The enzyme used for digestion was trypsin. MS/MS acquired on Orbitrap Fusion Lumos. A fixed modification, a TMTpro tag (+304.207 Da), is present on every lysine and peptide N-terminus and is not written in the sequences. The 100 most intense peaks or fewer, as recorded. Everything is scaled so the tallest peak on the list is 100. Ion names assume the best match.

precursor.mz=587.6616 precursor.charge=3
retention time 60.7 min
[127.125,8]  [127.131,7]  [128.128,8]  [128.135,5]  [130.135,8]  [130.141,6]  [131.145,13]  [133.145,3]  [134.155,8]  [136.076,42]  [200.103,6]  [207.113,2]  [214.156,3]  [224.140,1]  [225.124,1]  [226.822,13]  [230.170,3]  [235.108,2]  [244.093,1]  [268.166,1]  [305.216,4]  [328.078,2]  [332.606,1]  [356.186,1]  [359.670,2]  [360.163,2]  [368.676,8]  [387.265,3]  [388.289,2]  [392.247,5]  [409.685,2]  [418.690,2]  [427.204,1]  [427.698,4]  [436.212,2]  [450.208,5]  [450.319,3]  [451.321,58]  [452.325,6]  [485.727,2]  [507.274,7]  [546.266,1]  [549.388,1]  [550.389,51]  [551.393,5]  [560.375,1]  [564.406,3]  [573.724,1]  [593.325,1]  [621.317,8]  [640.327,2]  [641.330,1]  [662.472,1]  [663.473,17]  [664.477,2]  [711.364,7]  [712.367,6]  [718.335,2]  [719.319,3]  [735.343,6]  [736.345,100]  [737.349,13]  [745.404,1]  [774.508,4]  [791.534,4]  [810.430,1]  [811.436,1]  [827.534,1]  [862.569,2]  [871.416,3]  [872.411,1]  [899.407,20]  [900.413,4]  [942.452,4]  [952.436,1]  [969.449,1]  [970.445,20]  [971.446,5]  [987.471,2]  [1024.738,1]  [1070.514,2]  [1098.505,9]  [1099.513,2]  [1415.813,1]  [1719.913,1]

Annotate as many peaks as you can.
  451.321 y1
  550.389 y2
  663.473 y3
  791.534 y4
  862.569 y5
  392.247 b1
  507.274 b2
  621.317 b3
  736.345 b4
  899.407 b5
  970.445 b6
  1098.505 b7
  774.508 y4-NH3
  718.335 b4-H2O
  719.319 b4-NH3
  952.436 b6-H2O
  593.325 a3
  871.416 a5
  942.452 a6
  1070.514 a7
  200.103 AQ internal
  207.113 YA-CO internal
  235.108 YA internal
  136.076 imm(Y)
  305.216 cleaved tag
  127.125 reporter
  127.131 reporter
  128.128 reporter
  128.135 reporter
  130.135 reporter
  130.141 reporter
  131.145 reporter
  133.145 reporter
  134.155 reporter
  452.325 y1 13C
  551.393 y2 13C
  664.477 y3 13C
  737.349 b4 13C
  900.413 b5 13C
  971.446 b6 13C
  1099.513 b7 13C

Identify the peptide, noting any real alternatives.
* SDNDYAQLVK	99%

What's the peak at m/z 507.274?
At m/z 507.274: b2, corresponding to the first 2 residues (SD), charge 1+.

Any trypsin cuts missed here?
Zero missed sites.